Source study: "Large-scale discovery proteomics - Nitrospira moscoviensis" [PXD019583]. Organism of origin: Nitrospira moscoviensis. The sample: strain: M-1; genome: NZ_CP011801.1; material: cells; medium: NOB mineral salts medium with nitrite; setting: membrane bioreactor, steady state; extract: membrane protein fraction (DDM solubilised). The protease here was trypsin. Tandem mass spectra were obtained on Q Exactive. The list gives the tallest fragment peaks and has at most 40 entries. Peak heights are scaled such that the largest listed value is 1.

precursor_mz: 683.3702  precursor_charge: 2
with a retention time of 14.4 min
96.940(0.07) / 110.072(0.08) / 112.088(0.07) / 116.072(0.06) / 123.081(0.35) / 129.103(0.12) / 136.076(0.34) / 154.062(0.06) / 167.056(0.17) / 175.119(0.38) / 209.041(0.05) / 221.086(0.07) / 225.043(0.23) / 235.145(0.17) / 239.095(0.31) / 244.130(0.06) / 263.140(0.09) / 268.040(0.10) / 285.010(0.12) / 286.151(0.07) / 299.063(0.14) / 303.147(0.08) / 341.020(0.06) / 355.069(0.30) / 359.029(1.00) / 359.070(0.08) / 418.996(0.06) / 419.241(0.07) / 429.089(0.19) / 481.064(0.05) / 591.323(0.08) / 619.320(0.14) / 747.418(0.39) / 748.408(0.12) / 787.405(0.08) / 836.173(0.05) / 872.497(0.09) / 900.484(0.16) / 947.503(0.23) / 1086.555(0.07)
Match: VYRAEPALYQR, probability 99%
PTMs: none; Molecular formula: C62H96N18O17; Backbone bonds with an ion: 5 of 10; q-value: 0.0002; Protein match: 1,4-alpha-glucan branching enzyme GlgB (glgB, A0A0K2GH17); Residues: 524-534; Measured neutral mass: 1364.726 Da; Order taken from the database: V1-Y2, A4-E5, P6-A7, L8-Q10
Fragment assignments: y6 747.418, y1 175.119, immonium Y 136.076, y8 947.503, a2 235.145, b5 619.320, b2 263.140, a5 591.323, b7 787.405, b3 419.241, y2-NH3 286.151, immonium R-NH3 112.088